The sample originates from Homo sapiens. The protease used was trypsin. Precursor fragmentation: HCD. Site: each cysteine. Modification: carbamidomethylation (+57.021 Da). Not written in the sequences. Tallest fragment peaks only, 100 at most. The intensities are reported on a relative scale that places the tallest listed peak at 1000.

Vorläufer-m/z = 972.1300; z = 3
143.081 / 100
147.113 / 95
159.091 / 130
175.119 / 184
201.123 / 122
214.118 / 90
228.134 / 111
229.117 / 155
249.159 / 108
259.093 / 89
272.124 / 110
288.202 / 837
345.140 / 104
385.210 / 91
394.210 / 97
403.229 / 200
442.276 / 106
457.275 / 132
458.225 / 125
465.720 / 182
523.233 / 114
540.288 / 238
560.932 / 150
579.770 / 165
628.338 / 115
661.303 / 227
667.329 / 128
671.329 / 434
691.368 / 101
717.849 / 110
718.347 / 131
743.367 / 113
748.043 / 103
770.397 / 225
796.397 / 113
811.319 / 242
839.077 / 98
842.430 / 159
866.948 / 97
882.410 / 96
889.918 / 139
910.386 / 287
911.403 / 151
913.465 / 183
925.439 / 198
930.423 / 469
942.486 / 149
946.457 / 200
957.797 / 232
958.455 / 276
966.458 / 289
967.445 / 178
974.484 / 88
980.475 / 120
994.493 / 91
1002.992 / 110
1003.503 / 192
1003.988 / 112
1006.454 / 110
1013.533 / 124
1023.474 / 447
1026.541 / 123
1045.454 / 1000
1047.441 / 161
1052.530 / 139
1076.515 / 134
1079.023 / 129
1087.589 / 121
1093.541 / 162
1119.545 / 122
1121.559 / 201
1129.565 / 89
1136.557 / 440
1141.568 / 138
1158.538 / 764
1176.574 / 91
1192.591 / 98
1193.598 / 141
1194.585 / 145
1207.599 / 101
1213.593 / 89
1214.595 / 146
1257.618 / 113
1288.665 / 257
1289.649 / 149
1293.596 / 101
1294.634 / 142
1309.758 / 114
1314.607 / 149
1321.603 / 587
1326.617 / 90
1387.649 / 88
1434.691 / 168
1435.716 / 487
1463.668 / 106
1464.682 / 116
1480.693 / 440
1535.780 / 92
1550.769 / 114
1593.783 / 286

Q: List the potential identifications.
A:
- [+43.0058]-VEESGEHVILGTGELYLDCVMHDLR - 0.99

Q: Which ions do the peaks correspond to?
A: 1045.454 = y(8), 288.202 = y(2), 1158.538 = y(9), 1321.603 = y(10), 930.423 = y(7), 1023.474 = b(9), 1480.693 = b(14), 1136.557 = b(10), 671.329 = y(5), 966.458 = precursor-NH3^3+, 910.386 = b(8), 1593.783 = b(15), 811.319 = b(7), 540.288 = y(4), 661.303 = y(10)^2+, 770.397 = y(6), 403.229 = y(3), 946.457 = y(16)^2+, 1003.503 = y(17)^2+ isotope, 175.119 = y(1), 465.720 = y(7)^2+, 1434.691 = y(11), 579.770 = y(9)^2+, 229.117 = internal LD, 1294.634 = b(12), 1052.530 = y(18)^2+, 889.918 = y(15)^2+, 718.347 = y(11)^2+ isotope, 667.329 = b(13)-H2O^2+, 201.123 = internal LD-CO, 523.233 = y(8)^2+, 1257.618 = y(22)^2+, 717.849 = y(11)^2+, 1002.992 = y(17)^2+, 272.124 = b(2), 345.140 = internal GTGE, 143.081 = b(1), 994.493 = y(17)-NH3^2+, 1176.574 = y(20)-H2O^2+, 259.093 = internal EE

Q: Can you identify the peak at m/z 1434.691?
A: The ion at m/z 1434.691 is y(11), corresponding to the last 11 residues (LYLDCVMHDLR), charge 1+.